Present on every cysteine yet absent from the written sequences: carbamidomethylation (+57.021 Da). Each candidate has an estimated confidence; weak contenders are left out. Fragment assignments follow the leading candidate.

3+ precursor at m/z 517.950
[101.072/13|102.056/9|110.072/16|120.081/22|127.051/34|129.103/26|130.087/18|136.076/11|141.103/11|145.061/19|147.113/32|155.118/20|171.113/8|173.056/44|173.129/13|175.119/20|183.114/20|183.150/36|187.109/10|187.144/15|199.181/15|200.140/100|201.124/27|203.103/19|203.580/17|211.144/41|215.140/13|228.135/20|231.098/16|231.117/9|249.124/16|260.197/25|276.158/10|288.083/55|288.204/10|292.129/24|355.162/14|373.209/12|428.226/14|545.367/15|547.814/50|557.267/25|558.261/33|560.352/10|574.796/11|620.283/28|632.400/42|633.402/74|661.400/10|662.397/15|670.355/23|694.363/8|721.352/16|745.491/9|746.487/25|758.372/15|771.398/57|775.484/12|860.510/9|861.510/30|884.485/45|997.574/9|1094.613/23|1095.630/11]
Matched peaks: 147.113: y1; 428.226: y4; 557.267: y5; 670.355: y6; 771.398: y7; 884.485: y8; 997.574: y9; 1094.613: y10; 547.814: y10^2+; 228.135: b2; 129.103: y1-H2O; 130.087: y1-NH3; 694.363: b13-H2O^2+; 200.140: a2; 102.056: imm. E; 110.072: imm. H
What it could be:
#1 NITEPIITLEGHSK (prob. 99%)
Explained intensity: 33%
Cleavages seen: 9 of 13
Protein's organism: Homo sapiens
Neutral mass: 1550.828 Da
Order taken from the database: N1-I2, T3-E4, G11-S13
Likely co-fragmented peptide: GDDLSTAILK/2 at m/z 516.78, with 173.056: b2; 260.197: y2; 288.083: b3; 545.367: y5; 632.400: y6; 860.510: y8

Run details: The sample is from Homo sapiens. Sample conditions: run type: pooled QC; method: Q Exactive HF-X, label-free data-dependent acquisition, unfractionated. Proteins were proteolysed with trypsin. Fragmentation technique: HCD.